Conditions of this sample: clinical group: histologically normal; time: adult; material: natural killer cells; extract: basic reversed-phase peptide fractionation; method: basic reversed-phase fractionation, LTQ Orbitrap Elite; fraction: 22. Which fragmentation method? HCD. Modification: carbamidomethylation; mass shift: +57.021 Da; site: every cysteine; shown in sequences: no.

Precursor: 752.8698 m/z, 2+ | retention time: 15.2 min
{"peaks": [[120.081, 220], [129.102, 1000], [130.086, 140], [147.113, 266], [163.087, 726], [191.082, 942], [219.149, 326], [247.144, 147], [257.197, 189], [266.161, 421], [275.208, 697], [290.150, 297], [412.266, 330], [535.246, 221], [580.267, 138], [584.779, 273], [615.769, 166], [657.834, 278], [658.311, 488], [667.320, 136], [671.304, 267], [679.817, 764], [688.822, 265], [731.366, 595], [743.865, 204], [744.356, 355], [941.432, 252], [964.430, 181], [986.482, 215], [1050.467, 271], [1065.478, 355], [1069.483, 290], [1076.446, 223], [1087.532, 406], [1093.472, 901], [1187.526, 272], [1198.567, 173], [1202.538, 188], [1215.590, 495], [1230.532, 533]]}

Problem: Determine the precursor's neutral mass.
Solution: It comes to 1503.725 Da, via (m/z − 1.00728) × 2.

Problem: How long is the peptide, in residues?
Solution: The peptide has 11 residues.

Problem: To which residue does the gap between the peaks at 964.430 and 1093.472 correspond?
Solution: Observed 129.042, residue mass 129.043, matched to glutamate (E).

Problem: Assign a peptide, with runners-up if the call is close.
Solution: (+43.01)-FVQTCREEHKK (0.99)

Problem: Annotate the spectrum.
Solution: 129.102: y1-H2O, 191.082: b1, 1093.472: b8, 679.817: b10++, 163.087: a1, 275.208: y2, 1230.532: b9, 1215.590: y9, 266.161: internal HK, 1087.532: y8, 1065.478: a8, 744.356: precursor-NH3++, 412.266: y3, 290.150: b2, 657.834: y10++, 671.304: b10-NH3++, 147.113: y1, 1076.446: b8-NH3, 120.081: imm F, 986.482: y7, 743.865: precursor-H2O++, 257.197: y2-H2O, 1202.538: a9, 964.430: b7, 1198.567: y9-NH3, 615.769: b9++, 130.086: y1-NH3

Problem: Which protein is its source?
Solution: High mobility group protein B1 (HMGB1, P09429), residues 19 to 29; number of other genes with the same peptide: 3.